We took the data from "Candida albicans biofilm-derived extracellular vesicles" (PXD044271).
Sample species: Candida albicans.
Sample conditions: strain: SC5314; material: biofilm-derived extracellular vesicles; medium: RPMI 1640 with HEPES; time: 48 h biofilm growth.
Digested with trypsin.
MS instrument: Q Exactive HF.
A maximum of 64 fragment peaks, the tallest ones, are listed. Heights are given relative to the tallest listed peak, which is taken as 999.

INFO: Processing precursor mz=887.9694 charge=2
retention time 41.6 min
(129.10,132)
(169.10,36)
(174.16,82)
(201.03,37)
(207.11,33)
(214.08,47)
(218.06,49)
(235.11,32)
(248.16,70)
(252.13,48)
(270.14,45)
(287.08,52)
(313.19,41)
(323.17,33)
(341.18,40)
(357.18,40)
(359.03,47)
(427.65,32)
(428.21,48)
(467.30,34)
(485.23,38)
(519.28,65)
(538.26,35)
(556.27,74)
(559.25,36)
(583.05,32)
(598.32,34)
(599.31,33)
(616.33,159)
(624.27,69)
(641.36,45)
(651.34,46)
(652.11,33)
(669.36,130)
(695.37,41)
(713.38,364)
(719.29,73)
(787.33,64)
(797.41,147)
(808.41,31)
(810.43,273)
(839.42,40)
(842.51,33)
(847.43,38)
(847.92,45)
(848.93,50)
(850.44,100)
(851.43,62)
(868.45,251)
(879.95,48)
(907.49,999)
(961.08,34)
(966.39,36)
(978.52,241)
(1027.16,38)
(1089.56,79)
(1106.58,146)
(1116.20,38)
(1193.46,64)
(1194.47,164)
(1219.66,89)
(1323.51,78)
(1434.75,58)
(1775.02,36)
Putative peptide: APTASQLQAPPPPPSSTK
Certainty: near certain, 99%
Formula: C78H127N21O26
Mass error: -1.1 ppm
Share of listed intensity explained: 72%
Backbone bonds with an ion: 13 of 17
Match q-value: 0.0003
Source protein: Lipid-binding protein (LSP1, Q59KV8)
Organism: Candida albicans
Order not fixed by the main ion series: A1-P2, P14-S16, T17-K18
Ion assignments:
y1-H2O	129.10
b2	169.10
y2	248.16
b3-H2O	252.13
b3	270.14
a4	313.19
b4-H2O	323.17
b4	341.18
int. PTAS	357.18
b5	428.21
int. PTASQ	485.23
y5	519.28
b6-H2O	538.26
b6	556.27
y6-H2O	598.32
y6	616.33
a7	641.36
b7-H2O	651.34
b7	669.36
y7-H2O	695.37
y7	713.38
b8	797.41
y8	810.43
b9-H2O	850.44
b9-NH3	851.43
b9	868.45
y9	907.49
y10	978.52
y11-NH3	1089.56
y11	1106.58
y12	1219.66
y14	1434.75